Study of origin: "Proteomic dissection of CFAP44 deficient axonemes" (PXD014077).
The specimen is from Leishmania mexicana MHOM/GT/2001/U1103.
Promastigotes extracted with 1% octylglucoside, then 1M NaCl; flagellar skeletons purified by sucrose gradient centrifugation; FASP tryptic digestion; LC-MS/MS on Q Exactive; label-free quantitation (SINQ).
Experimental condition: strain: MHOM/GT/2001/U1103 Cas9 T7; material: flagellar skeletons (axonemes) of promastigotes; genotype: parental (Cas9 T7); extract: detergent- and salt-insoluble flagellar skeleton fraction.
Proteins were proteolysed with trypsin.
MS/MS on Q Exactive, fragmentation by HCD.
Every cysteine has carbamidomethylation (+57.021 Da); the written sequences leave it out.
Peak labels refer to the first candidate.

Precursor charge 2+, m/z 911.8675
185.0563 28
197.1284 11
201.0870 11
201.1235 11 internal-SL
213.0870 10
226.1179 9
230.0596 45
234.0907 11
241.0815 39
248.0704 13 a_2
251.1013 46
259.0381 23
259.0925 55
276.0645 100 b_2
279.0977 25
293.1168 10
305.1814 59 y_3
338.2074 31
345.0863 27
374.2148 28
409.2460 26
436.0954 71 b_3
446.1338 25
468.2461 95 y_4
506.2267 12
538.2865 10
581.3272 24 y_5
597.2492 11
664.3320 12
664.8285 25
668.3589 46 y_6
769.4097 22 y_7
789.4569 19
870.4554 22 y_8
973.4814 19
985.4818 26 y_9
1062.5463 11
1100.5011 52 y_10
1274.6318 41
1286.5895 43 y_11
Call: CDCTWDDTTSLYGTK
Estimated probability: 99%
Modified residues: only the fixed ones | Elemental formula: C75H111N19O30S2 | Error: +1.0 ppm | Bonds covered: 11 of 14 | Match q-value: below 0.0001 | Protein match: DM10 domain-containing protein (LMXM_27_0870, E9AYY9) | Residues: 257-271 | Species: Leishmania mexicana | Residues the ladder does not order: C1-D2, G13-K15